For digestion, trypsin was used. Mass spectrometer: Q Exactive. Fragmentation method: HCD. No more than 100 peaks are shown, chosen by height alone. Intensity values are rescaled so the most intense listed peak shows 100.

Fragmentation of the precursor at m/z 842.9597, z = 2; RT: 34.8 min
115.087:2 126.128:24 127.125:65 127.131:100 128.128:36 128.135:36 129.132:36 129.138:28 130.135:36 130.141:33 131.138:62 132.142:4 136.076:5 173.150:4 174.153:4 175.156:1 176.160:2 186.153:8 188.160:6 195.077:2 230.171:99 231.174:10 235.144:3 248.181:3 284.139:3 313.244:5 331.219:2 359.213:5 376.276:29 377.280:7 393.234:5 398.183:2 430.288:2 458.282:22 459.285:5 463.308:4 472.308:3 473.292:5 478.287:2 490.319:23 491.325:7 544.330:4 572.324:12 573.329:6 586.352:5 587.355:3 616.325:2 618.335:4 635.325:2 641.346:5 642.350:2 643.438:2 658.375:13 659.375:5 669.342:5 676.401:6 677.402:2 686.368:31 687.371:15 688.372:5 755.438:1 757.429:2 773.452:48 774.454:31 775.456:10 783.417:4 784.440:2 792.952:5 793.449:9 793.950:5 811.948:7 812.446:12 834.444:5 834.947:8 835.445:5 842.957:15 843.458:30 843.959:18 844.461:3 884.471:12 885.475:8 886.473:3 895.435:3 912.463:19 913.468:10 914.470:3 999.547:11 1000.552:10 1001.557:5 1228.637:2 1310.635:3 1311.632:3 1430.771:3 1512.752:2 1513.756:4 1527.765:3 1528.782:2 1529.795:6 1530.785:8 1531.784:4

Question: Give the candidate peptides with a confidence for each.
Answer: [TMT6plex]-K[Succinyl]NNPEPWNK[TMT6plex]
Certainty: 0.90

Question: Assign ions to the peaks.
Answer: {"376.276": "y1+", "490.319": "y2+", "676.401": "y3+", "773.452": "y4+", "999.547": "y6+", "458.282": "b1+", "572.324": "b2+", "686.368": "b3+", "783.417": "b4+", "912.463": "b5+", "472.308": "y2-H2O+", "473.292": "y2-NH3+", "755.438": "y4-H2O+", "669.342": "b3-NH3+", "895.435": "b5-NH3+", "430.288": "a1+", "544.330": "a2+", "658.375": "a3+", "884.471": "a5+", "834.444": "precursor-NH3++", "842.957": "precursor++", "284.139": "int(PW)", "398.183": "int(PWN)", "230.171": "whole tag", "126.128": "reporter ion", "127.125": "reporter ion", "127.131": "reporter ion", "128.128": "reporter ion", "128.135": "reporter ion", "129.132": "reporter ion", "129.138": "reporter ion", "130.135": "reporter ion", "130.141": "reporter ion", "131.138": "reporter ion", "132.142": "reporter ion isotope", "231.174": "whole tag isotope", "377.280": "y1+ isotope", "459.285": "b1+ isotope", "491.325": "y2+ isotope", "573.329": "b2+ isotope", "659.375": "a3+ isotope", "677.402": "y3+ isotope", "687.371": "b3+ isotope", "688.372": "b3+ 2nd isotope", "774.454": "y4+ isotope", "775.456": "y4+ 2nd isotope", "834.947": "precursor-NH3++ isotope", "835.445": "precursor-NH3++ 2nd isotope", "843.458": "precursor++ isotope", "843.959": "precursor++ 2nd isotope", "844.461": "precursor++ 3rd isotope", "885.475": "a5+ isotope", "886.473": "a5+ 2nd isotope", "913.468": "b5+ isotope", "914.470": "b5+ 2nd isotope", "1000.552": "y6+ isotope", "1001.557": "y6+ 2nd isotope"}

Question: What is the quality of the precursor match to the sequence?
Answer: Error +3.7 ppm vs. calculated m/z 842.9566.

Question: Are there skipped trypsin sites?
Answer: There are none.

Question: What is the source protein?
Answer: Cytochrome c oxidase subunit NDUFA4 (Ndufa4, Q62425), residues 48 to 56.

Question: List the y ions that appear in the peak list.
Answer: y1, y2, y3, y4 and y6.